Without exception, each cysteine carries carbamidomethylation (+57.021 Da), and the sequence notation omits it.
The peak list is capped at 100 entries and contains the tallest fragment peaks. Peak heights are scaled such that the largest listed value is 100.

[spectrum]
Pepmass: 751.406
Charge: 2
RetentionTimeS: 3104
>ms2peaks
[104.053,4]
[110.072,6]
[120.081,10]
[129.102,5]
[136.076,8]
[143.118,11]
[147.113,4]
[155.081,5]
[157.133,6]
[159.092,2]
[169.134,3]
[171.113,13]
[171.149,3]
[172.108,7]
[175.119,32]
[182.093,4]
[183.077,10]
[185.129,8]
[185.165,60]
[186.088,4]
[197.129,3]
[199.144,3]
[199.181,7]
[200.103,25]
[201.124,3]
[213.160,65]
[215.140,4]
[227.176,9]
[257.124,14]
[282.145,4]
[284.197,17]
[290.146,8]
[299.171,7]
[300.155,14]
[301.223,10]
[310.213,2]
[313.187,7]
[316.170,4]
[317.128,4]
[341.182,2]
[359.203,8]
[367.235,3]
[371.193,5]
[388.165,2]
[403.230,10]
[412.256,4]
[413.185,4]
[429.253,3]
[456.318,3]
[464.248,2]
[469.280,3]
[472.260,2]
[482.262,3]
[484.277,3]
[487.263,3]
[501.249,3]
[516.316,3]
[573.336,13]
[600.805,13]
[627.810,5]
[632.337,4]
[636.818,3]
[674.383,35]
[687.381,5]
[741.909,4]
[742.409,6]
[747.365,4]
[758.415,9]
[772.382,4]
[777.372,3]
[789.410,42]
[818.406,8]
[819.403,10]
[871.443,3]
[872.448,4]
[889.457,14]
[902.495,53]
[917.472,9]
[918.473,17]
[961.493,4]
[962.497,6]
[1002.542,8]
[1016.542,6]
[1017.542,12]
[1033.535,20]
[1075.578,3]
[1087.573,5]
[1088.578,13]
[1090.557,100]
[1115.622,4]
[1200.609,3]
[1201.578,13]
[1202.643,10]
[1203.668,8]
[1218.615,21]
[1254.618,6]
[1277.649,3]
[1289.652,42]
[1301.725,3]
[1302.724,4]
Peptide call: VLAQGMLDTGLLDR
Confidence: high
Close rivals: none in contention
Modified residues: none
Molecular formula: C64H112N18O21S
Calculated monoisotopic mass: 1500.7970 Da
Bonds covered: 12 of 13
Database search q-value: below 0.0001
Protein: Xaa-Pro aminopeptidase (pepQ, Q0KEB5)
Protein positions: 330-343
Organism: Cupriavidus necator
Observed mass: 1500.797 Da
Stretches of unproven order: V1-L2
Fragment assignments: 175.119 (y(1)); 290.146 (y(2)); 403.230 (y(3)); 516.316 (y(4)); 573.336 (y(5)); 674.383 (y(6)); 789.410 (y(7)); 902.495 (y(8)); 1033.535 (y(9)); 1090.557 (y(10)); 1218.615 (y(11)); 1289.652 (y(12)); 213.160 (b(2)); 284.197 (b(3)); 412.256 (b(4)); 469.280 (b(5)); 772.382 (y(7)-NH3); 1200.609 (y(11)-H2O); 1201.578 (y(11)-NH3); 600.805 (y(11)-H2O(2+)); 636.818 (y(12)-NH3(2+)); 185.165 (a(2)); 157.133 (internal LA-CO); 172.108 (internal AQ-CO); 185.129 (internal LA); 186.088 (internal QG); 199.181 (internal LL-CO); 200.103 (internal AQ); 227.176 (internal LL); 257.124 (internal AQG); 313.187 (internal LAQ); 317.128 (internal QGM); 388.165 (internal AQGM); 104.053 (Imm-M)
Further peaks fit a co-eluting peptide: GIEIAVVADLNTER, charge 2, m/z 750.41; its peaks: 171.113 (b(2)); 300.155 (b(3)); 484.277 (b(5)); 632.337 (y(5)); 747.365 (y(6)); 818.406 (y(7)); 917.472 (y(8)); 1016.542 (y(9)); 1087.573 (y(10))

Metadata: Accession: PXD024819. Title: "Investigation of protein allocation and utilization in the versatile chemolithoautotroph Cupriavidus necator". The sample was prepared from Cupriavidus necator H16. The sample: strain: H16 (DSM 428); genome: GCA_000009285.2; material: whole cells; setting: chemostat steady state; medium: minimal medium, ammonium limitation (fructose carbon source); dilution rate: 0.20 per hour. Digestion was done with trypsin. Fragmentation: HCD; instrument: Q Exactive HF.